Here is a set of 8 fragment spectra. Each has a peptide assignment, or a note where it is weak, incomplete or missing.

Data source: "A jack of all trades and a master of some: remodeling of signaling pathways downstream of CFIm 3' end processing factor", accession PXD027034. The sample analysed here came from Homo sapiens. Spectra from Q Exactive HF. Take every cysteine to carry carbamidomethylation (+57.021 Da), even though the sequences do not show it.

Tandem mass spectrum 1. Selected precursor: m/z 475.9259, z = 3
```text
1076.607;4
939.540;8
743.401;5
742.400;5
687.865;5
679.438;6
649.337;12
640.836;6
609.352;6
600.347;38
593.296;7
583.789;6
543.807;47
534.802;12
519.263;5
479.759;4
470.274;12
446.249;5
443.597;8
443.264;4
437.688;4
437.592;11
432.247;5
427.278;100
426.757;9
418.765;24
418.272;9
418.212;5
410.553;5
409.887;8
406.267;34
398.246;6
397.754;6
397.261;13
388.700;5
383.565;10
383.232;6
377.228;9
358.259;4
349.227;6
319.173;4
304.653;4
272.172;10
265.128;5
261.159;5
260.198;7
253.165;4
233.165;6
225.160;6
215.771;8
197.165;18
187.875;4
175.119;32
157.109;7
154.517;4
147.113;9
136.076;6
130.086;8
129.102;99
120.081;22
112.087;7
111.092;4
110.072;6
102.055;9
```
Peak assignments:
- y1 +K, 147.11
- y9²⁺, 519.26
- y11²⁺ +IF, 649.34
- y1-H2O, 129.10
- y1-NH3, 130.09
- y7-H3PO4²⁺, 398.25
- y8-H3PO4²⁺, 426.76
- y9-H3PO4, 939.54
- y9-H3PO4²⁺, 470.27
- y10-H3PO4²⁺, 543.81
- y10-H2O²⁺, 583.79
- y11-H3PO4²⁺, 600.35
- y11-NH3²⁺, 640.84
- b2-NH3, 225.16
- parent-H3PO4³⁺, 443.26
- imm(R-NH3), 112.09
- imm(F), 120.08
Top candidate: KIFSGPKRS[Phospho]PTK
Match confidence: weak, 60%
Alternative assignments: KIFSGPKRSPT[Phospho]K, weak, 40%
The fragments leave the site open.
Protein: Wings apart-like protein homolog (WAPL, Q7Z5K2)
Species: Homo sapiens

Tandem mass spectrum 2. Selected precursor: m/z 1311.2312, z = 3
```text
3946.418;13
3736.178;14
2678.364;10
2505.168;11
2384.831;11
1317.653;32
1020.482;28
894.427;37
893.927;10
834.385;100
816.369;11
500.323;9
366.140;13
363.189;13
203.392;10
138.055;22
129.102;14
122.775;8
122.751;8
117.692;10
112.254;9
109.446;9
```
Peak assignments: no ion series assigned
Top candidate: none found

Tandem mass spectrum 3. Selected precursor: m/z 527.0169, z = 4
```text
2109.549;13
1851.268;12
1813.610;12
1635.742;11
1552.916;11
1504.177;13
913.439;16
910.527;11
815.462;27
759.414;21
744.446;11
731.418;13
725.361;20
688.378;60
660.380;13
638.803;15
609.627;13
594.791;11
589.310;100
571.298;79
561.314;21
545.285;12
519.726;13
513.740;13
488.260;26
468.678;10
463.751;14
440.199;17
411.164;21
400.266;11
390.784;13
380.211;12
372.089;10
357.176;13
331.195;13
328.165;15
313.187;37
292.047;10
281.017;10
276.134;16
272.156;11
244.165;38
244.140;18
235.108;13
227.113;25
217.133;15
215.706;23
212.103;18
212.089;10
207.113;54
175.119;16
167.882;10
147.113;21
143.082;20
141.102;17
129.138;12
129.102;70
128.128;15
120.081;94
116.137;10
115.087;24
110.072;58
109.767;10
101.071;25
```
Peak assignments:
- y1 +K, 147.11
- y2 +P, 244.17
- y3 +S[Phospho], 411.16
- y6 +SVK, 725.36
- y8 +ST, 913.44
- y10²⁺ +FQ, 594.79
- b2 +SR, 244.14
- b4 +PF, 488.26
- b5 +T, 589.31
- b6 +V, 688.38
- b7 +A, 759.41
- b7²⁺, 380.21
- y1-H2O, 129.10
- y8-H3PO4, 815.46
- b2-NH3, 227.11
- b5-H2O, 571.30
- a5, 561.31
- a6, 660.38
- a7, 731.42
- internal-AA-CO, 115.09
- internal-AA, 143.08
- internal-SF-CO, 207.11
- internal-SF, 235.11
- internal-TVA, 272.16
- internal-FQ, 276.13
- imm(Q), 101.07
- imm(F), 120.08
Top candidate: SRPFTVAASFQSTSVKS[Phospho]PK
Match confidence: strong, 85%
Alternative assignments: SRPFTVAASFQSTS[Phospho]VKSPK, very weak, 10%
The fragments leave the site open.
Molecular formula: C90H146N25O31P
Precursor mass error: +1.5 ppm
Protein: LIM domain and actin-binding protein 1 (LIMA1, Q9UHB6)
Species: Homo sapiens

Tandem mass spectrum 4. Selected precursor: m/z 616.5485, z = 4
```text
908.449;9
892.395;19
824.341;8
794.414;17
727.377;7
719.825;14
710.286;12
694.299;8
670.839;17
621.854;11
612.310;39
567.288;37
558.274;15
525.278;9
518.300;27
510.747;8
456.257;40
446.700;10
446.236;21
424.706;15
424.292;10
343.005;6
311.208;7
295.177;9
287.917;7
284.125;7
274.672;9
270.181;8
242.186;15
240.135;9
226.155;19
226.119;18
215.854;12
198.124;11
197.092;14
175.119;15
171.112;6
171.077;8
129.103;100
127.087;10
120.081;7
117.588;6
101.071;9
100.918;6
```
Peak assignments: no ion series assigned
Top candidate: no peptide assigned

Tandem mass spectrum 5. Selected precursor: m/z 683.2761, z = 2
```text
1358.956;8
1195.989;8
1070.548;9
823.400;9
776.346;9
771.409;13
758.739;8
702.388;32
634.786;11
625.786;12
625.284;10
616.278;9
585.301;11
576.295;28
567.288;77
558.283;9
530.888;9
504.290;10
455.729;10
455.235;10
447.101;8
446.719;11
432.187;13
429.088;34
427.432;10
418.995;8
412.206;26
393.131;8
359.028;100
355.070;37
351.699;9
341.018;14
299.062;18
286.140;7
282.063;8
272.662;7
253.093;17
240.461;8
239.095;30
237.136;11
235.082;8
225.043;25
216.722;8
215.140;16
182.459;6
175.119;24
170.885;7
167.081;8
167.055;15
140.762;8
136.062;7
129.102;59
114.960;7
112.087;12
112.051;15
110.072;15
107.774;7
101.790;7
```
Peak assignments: no ion series assigned
Top candidate: no reliable match

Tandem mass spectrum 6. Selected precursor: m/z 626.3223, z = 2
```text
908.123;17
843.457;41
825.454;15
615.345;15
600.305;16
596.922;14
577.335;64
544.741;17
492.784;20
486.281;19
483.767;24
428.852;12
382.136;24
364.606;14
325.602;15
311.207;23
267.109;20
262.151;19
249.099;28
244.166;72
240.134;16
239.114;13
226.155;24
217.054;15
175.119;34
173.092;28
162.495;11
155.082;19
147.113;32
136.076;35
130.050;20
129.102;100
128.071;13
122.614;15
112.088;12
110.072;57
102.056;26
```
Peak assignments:
- y1 +K, 147.11
- y2 +P, 244.17
- y6, 615.35
- y8 +LD, 843.46
- y9²⁺ +K, 486.28
- y1-H2O, 129.10
- y2-H2O, 226.16
- y8-H2O, 825.45
- b3-H3PO4, 311.21
- parent-H3PO4²⁺, 577.34
- imm(E), 102.06
Top candidate: S[Phospho]IKLDGKGEPK
Match confidence: very strong, 99%
Molecular formula: C51H91N14O20P
Precursor mass error: +2.3 ppm
Protein: Ras GTPase-activating-like protein IQGAP2 (IQGAP2, Q13576)
Species: Homo sapiens

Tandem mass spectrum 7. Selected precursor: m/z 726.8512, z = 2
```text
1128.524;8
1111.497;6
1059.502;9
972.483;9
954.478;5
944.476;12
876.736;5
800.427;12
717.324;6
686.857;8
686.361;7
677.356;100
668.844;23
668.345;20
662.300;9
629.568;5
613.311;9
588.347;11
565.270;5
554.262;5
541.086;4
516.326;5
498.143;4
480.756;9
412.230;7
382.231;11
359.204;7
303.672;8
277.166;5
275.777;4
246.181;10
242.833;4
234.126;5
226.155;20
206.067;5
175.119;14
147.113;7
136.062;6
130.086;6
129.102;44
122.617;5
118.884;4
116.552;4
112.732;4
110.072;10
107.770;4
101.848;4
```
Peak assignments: no ion series assigned
Top candidate: unidentified

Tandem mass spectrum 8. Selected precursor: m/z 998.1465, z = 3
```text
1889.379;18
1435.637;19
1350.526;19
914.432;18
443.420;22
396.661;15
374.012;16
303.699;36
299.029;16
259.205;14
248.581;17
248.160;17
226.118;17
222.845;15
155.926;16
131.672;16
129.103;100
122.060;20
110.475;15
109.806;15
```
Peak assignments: no ion series assigned
Top candidate: unidentified